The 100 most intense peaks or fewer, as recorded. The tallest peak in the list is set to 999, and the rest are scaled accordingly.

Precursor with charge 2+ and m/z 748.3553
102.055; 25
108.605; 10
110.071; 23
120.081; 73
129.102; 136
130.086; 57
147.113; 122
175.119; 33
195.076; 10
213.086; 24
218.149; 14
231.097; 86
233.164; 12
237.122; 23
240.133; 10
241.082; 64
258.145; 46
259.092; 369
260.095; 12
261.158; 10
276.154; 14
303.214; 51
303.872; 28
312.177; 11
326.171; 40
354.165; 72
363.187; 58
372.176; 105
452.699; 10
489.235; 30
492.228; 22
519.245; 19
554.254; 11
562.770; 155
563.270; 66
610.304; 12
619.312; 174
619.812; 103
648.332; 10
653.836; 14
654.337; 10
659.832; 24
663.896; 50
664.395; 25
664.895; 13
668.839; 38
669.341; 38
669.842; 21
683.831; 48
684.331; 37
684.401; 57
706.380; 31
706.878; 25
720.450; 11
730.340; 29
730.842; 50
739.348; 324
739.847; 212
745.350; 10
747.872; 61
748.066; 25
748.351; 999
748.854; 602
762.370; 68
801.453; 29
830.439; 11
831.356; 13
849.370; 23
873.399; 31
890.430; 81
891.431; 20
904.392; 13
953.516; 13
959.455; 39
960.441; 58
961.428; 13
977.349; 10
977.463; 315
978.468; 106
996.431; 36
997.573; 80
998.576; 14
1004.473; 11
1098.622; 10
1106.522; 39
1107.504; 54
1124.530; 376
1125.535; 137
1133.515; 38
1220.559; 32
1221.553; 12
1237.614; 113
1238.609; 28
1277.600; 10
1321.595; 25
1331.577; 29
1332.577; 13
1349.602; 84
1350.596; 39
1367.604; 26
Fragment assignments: 102.055 -> a1 | 120.081 -> imm(F) | 129.102 -> y1-H2O | 130.086 -> y1-NH3 | 147.113 -> y1 | 231.097 -> a2 | 233.164 -> internal-IF-CO | 241.082 -> b2-H2O | 258.145 -> y2-H2O | 259.092 -> b2 | 260.095 -> b2 13C | 261.158 -> internal-IF | 276.154 -> y2 | 354.165 -> b3-H2O | 363.187 -> y3 | 372.176 -> b3 | 489.235 -> y8++ | 492.228 -> y4 | 519.245 -> b4 | 554.254 -> y9-NH3++ | 562.770 -> y9++ | 563.270 -> y9++ 13C | 610.304 -> y10-H2O++ | 619.312 -> y10++ | 619.812 -> y10++ 13C | 648.332 -> y5 | 683.831 -> y11++ | 684.331 -> y11++ 13C | 739.348 -> precursor-H2O++ | 739.847 -> precursor-H2O++ 13C | 745.350 -> y6-NH3 | 748.351 -> precursor++ | 748.854 -> precursor++ 13C | 762.370 -> y6 | 831.356 -> b7-NH3 | 873.399 -> y7-NH3 | 890.430 -> y7 | 891.431 -> y7 13C | 959.455 -> y8-H2O | 960.441 -> y8-NH3 | 977.463 -> y8 | 978.468 -> y8 13C | 1004.473 -> b8 | 1106.522 -> y9-H2O | 1107.504 -> y9-NH3 | 1124.530 -> y9 | 1125.535 -> y9 13C | 1133.515 -> b9 | 1220.559 -> b10 | 1221.553 -> b10 13C | 1237.614 -> y10 | 1238.609 -> y10 13C | 1321.595 -> a11 | 1331.577 -> b11-H2O | 1332.577 -> b11-H2O 13C | 1349.602 -> b11 | 1350.596 -> b11 13C
Suggested sequence: EEIFSQNRESEK (prob. 99%)
PTMs: none
Precursor mass error: +0.7 ppm
Matched intensity: 84%
Cleavages seen: 11 of 11
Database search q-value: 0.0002
Source protein: Myosin-14 (MYH14, Q7Z406)
Species: Homo sapiens
Order not shown by the fragments: none

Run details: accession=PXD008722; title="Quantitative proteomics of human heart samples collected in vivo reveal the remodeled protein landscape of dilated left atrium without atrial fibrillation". Organism: Homo sapiens. Sample details: material: right atrium biopsy; clinical group: mitral valve regurgitation; fraction: 7. Enzyme: trypsin. Acquired on Q Exactive with HCD.